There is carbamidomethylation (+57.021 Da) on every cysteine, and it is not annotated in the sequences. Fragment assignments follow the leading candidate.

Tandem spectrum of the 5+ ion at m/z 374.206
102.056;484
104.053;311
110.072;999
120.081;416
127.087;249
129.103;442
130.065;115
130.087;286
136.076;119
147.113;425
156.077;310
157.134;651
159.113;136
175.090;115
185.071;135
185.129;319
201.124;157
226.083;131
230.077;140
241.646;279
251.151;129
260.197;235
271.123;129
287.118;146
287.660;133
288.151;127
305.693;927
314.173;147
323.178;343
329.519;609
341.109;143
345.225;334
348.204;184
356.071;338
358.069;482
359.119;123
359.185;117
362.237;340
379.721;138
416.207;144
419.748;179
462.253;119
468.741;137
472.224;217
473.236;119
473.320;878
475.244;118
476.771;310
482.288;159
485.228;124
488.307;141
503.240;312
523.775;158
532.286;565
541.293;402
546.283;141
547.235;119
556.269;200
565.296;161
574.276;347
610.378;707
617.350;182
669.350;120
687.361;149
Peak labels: 147.113 [y1 +K]; 473.320 [y4 +GLR]; 610.378 [y5 +H]; 305.693 [y5^2+]; 362.237 [y6^2+ +I]; 419.748 [y7^2+ +D]; 476.771 [y8^2+ +N]; 541.293 [y9^2+ +E]; 185.129 [b2 +LA]; 687.361 [b6]; 129.103 [y1-H2O]; 130.087 [y1-NH3]; 532.286 [y9-H2O^2+]; 669.350 [b6-H2O]; 157.134 [a2]; 230.077 [internal-ND]; 251.151 [internal-IH]; 288.151 [internal-MR]; 341.109 [internal-END-H2O]; 359.119 [internal-END]; 359.185 [internal-AMR]; 416.207 [internal-MRQ]; 503.240 [internal-MRQS]; 102.056 [imm(E)]; 104.053 [imm(M)]; 110.072 [imm(H)]
Best candidate: LAMRQSVENDIHGLRK - near certain
Modified residues: none
Molecular formula: C78H135N27O24S
Matched intensity: 55%
Observed mass: 1865.994 Da

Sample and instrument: The sample was prepared from Homo sapiens. Sample conditions: method: Q Exactive, LC-MS/MS. Method used for fragmentation: HCD.